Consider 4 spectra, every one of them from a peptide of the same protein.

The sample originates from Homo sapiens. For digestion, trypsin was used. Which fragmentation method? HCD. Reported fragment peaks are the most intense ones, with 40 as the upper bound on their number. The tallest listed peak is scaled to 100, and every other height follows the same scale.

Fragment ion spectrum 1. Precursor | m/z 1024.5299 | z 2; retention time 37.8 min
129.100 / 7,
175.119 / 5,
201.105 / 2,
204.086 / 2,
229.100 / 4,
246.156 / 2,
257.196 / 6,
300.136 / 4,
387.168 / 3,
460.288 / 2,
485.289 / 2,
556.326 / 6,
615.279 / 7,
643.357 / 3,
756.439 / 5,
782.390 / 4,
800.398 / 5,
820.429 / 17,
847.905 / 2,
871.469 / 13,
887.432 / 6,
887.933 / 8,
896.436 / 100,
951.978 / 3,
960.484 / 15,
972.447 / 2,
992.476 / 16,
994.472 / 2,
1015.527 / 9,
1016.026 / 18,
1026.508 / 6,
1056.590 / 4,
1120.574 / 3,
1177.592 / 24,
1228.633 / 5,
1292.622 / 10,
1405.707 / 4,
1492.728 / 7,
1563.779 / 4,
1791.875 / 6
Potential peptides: {"KKPMASLDGKGDSSWTLAR": "99%"}
Marked peaks:
129.100 / 7 n/a,
175.119 / 5 y1,
201.105 / 2 internal-PM-CO,
204.086 / 2 n/a,
229.100 / 4 internal-PM,
246.156 / 2 y2,
257.196 / 6 b2,
300.136 / 4 internal-PMA,
387.168 / 3 internal-PMAS,
460.288 / 2 y4,
485.289 / 2 b4,
556.326 / 6 b5,
615.279 / 7 internal-PMASLD,
643.357 / 3 b6,
756.439 / 5 b7,
782.390 / 4 y15++,
800.398 / 5 n/a,
820.429 / 17 y7,
847.905 / 2 y16++,
871.469 / 13 b8,
887.432 / 6 y17-H2O++,
887.933 / 8 y17-H2O++ 13C,
896.436 / 100 y17++,
951.978 / 3 y18-NH3++,
960.484 / 15 y18++,
972.447 / 2 n/a,
992.476 / 16 y9,
994.472 / 2 n/a,
1015.527 / 9 prec-H2O++,
1016.026 / 18 prec-NH3++,
1026.508 / 6 n/a,
1056.590 / 4 b10,
1120.574 / 3 y10,
1177.592 / 24 y11,
1228.633 / 5 b12,
1292.622 / 10 y12,
1405.707 / 4 y13,
1492.728 / 7 y14,
1563.779 / 4 y15,
1791.875 / 6 y17

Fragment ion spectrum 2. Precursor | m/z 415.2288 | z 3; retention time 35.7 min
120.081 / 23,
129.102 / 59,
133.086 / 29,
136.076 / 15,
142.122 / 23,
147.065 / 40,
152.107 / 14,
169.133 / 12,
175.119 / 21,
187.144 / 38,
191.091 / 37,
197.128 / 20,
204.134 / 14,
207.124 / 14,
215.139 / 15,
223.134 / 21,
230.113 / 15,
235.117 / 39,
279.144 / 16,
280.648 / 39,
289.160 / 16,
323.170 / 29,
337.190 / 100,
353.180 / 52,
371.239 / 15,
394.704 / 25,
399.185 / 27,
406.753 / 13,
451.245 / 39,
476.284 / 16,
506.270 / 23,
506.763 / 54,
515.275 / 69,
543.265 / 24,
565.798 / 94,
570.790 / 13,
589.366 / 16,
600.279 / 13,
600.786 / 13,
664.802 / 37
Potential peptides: {"LTQLDLN[Deamidated]RNR": "90%", "LTQLDLNRN[Deamidated]R": "5%"}
Marked peaks for the leading candidate:
120.081 / 23 n/a,
129.102 / 59 n/a,
133.086 / 29 n/a,
136.076 / 15 n/a,
142.122 / 23 n/a,
147.065 / 40 n/a,
152.107 / 14 n/a,
169.133 / 12 n/a,
175.119 / 21 y1,
187.144 / 38 a2,
191.091 / 37 n/a,
197.128 / 20 b2-H2O,
204.134 / 14 n/a,
207.124 / 14 n/a,
215.139 / 15 b2,
223.134 / 21 y3++,
230.113 / 15 internal-TQ,
235.117 / 39 n/a,
279.144 / 16 n/a,
280.648 / 39 y4++,
289.160 / 16 y2,
323.170 / 29 n/a,
337.190 / 100 y5++,
353.180 / 52 n/a,
371.239 / 15 n/a,
394.704 / 25 y6++,
399.185 / 27 n/a,
406.753 / 13 n/a,
451.245 / 39 y7++,
476.284 / 16 n/a,
506.270 / 23 y8-H2O++,
506.763 / 54 y8-NH3++,
515.275 / 69 y8++,
543.265 / 24 y4-NH3,
565.798 / 94 y9++,
570.790 / 13 n/a,
589.366 / 16 n/a,
600.279 / 13 n/a,
600.786 / 13 n/a,
664.802 / 37 n/a

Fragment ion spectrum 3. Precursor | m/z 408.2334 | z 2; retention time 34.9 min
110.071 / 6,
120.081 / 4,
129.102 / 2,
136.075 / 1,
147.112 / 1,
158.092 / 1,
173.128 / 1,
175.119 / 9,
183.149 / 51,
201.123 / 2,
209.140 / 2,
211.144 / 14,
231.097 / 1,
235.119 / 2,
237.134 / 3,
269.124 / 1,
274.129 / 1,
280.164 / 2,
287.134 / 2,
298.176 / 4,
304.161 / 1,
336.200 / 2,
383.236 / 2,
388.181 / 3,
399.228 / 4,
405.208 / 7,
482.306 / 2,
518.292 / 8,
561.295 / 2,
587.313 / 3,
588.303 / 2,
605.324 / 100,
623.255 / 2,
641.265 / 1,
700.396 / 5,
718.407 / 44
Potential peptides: {"PLSLTER": "99%"}
Marked peaks:
110.071 / 6 n/a,
120.081 / 4 n/a,
129.102 / 2 n/a,
136.075 / 1 n/a,
147.112 / 1 n/a,
158.092 / 1 y1-NH3,
173.128 / 1 internal-LS-CO,
175.119 / 9 y1,
183.149 / 51 a2,
201.123 / 2 internal-LS,
209.140 / 2 n/a,
211.144 / 14 b2,
231.097 / 1 internal-TE,
235.119 / 2 n/a,
237.134 / 3 n/a,
269.124 / 1 n/a,
274.129 / 1 n/a,
280.164 / 2 b3-H2O,
287.134 / 2 y2-NH3,
298.176 / 4 b3,
304.161 / 1 y2,
336.200 / 2 n/a,
383.236 / 2 n/a,
388.181 / 3 y3-NH3,
399.228 / 4 prec-H2O++,
405.208 / 7 y3,
482.306 / 2 n/a,
518.292 / 8 y4,
561.295 / 2 n/a,
587.313 / 3 y5-H2O,
588.303 / 2 y5-NH3,
605.324 / 100 y5,
623.255 / 2 n/a,
641.265 / 1 n/a,
700.396 / 5 y6-H2O,
718.407 / 44 y6

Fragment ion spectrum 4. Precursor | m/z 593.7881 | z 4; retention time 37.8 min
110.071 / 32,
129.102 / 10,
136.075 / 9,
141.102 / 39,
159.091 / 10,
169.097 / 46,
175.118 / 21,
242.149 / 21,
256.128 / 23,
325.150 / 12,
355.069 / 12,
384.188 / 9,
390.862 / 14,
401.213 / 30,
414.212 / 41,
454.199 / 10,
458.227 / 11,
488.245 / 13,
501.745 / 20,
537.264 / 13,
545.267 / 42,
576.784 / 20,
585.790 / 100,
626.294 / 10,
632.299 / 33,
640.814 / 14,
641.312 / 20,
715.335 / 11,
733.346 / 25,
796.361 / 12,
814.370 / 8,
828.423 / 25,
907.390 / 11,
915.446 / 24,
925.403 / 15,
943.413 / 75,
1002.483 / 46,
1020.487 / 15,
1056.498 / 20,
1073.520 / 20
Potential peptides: {"LYHPDSTELQPASSLTSGSPER": "99%"}
Marked peaks:
110.071 / 32 H immonium,
129.102 / 10 n/a,
136.075 / 9 Y immonium,
141.102 / 39 internal-PA-CO,
159.091 / 10 n/a,
169.097 / 46 internal-PA,
175.118 / 21 y1,
242.149 / 21 internal-LQ,
256.128 / 23 internal-PAS,
325.150 / 12 n/a,
355.069 / 12 n/a,
384.188 / 9 y3-NH3,
390.862 / 14 n/a,
401.213 / 30 y3,
414.212 / 41 b3,
454.199 / 10 n/a,
458.227 / 11 y9-H2O++,
488.245 / 13 y4,
501.745 / 20 y10-H2O++,
537.264 / 13 y11-H2O++,
545.267 / 42 y5,
576.784 / 20 n/a,
585.790 / 100 y12-H2O++,
626.294 / 10 b5,
632.299 / 33 y6,
640.814 / 14 n/a,
641.312 / 20 b11++,
715.335 / 11 y7-H2O,
733.346 / 25 y7,
796.361 / 12 b7-H2O,
814.370 / 8 b7,
828.423 / 25 y8-H2O,
907.390 / 11 n/a,
915.446 / 24 y9-H2O,
925.403 / 15 b8-H2O,
943.413 / 75 b8,
1002.483 / 46 y10-H2O,
1020.487 / 15 y10,
1056.498 / 20 b9,
1073.520 / 20 y11-H2O

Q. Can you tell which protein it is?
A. Leucine-rich repeats and immunoglobulin-like domains protein 1 (LRIG1, Q96JA1).

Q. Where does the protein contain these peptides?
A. LTQLDLNRNR (213-222), PLSLTER (732-738), KKPMASLDGKGDSSWTLAR (1009-1027), LYHPDSTELQPASSLTSGSPER (1028-1049).

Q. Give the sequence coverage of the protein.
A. Together they cover 58 out of 1093 residues (5%).